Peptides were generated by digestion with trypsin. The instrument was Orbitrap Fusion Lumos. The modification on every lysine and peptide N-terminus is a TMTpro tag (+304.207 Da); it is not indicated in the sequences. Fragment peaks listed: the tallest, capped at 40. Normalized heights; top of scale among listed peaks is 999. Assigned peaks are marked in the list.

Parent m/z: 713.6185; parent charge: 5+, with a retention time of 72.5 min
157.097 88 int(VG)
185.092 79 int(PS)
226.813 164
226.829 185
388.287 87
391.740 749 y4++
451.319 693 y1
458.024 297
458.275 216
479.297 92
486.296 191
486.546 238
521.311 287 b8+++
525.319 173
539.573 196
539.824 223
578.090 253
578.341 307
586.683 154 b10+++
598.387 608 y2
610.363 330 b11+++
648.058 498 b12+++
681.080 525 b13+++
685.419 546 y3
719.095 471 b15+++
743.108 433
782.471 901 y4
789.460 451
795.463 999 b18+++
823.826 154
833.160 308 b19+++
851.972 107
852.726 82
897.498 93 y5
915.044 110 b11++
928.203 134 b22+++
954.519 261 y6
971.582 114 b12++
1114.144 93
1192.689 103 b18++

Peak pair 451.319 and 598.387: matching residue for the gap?
Difference 147.068, in line with phenylalanine (F) (residue mass 147.068).

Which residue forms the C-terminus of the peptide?
Lysine, K.

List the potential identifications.
RFQQAGHKPVALVGGATGLIGDPSFK, very strong, 99%

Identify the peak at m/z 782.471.
m/z 782.471 is y4: the last 4 residues (PSFK), charge 1+.

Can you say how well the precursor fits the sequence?
+0.1 ppm, based on a calculated m/z of 713.6184.